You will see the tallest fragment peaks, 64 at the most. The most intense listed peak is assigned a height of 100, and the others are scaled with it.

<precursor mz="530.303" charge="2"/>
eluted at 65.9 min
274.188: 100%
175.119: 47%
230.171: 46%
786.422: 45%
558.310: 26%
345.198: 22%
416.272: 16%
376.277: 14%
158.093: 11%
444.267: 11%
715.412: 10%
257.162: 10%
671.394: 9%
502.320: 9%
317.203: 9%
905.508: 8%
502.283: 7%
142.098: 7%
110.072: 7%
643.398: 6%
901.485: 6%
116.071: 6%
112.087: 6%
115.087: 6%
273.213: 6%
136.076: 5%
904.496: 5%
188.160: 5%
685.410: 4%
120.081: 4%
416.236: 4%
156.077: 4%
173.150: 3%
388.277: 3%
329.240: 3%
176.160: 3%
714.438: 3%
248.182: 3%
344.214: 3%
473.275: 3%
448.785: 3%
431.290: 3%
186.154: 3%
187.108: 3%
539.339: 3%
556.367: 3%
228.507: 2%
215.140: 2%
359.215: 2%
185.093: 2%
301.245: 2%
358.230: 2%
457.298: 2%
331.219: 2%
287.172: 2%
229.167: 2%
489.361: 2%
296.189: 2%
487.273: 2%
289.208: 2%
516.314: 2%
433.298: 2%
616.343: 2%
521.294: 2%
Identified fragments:
imm(R-NH3) 112.09
y1-NH3 158.09
y1 175.12
whole tag 230.17
y2-NH3 257.16
y2 274.19
a1 317.20
b1 345.20
a2 416.27
b2 444.27
parent-H2O 2+ 521.29
b3 558.31
y5 616.34
a4 643.40
b4 671.39
y6 715.41
b5 786.42
Plausible peptides:
#1 [TMT6plex]-DVNLDVR, very strong, 98%
PTMs: a TMT 6/10/11-plex tag on the N-terminus; Elemental formula: C42[13C]4H79N12[15N]O15; Matched intensity: 67%; Cleavages seen: 6 of 6; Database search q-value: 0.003; Source protein: Cohesin subunit SCC3 (IRR1, P40541); Taxon: Saccharomyces cerevisiae

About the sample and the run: The sample material stems from Saccharomyces cerevisiae. Sample conditions: strain: BY4743 (diploid); material: isolated nuclei. Digestion protease: trypsin. Instrument of acquisition: Q Exactive.